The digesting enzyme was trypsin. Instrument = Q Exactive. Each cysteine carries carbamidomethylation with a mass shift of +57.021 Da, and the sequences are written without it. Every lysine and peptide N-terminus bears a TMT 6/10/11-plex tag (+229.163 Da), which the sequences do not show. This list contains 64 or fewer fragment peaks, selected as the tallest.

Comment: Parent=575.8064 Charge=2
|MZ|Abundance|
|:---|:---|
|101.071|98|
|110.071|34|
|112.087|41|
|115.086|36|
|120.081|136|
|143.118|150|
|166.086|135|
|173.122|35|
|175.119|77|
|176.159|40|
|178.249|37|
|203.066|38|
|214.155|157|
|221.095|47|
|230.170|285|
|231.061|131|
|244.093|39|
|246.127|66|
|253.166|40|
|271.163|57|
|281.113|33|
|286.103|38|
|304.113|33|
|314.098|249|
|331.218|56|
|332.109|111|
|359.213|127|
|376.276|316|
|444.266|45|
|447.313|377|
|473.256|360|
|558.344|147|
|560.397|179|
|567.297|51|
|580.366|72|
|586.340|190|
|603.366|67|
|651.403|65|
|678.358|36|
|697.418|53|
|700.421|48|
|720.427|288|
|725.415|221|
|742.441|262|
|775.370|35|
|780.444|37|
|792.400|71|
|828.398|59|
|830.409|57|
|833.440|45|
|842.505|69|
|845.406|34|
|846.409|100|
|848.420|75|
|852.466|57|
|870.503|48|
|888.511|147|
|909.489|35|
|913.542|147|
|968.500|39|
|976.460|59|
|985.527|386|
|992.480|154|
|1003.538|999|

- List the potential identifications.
  1) ENIRQDF	99%

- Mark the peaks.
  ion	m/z
imm(Q)	101.071
imm(R-NH3)	112.087
imm(F)	120.081
y1	166.086
intact tag	230.170
y2	281.113
a1	331.218
b1	359.213
b2	473.256
a3	558.344
precursor-NH3(2+)	567.297
b3	586.340
y5	678.358
b4-NH3	725.415
b4	742.441
y6-NH3	775.370
y6	792.400
a5	842.505
b5	870.503
b6-NH3	968.500
b6	985.527

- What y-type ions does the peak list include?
  y1, y2, y5 and y6.

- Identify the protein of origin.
  Pre-mRNA-splicing factor SPF27 (BCAS2, O75934), residues 219 to 225.

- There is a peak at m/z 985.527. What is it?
  The signal at m/z 985.527 is annotated b6: the first 6 residues (ENIRQD), charge 1+.

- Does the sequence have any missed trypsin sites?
  Number missed: 1, directly after R4.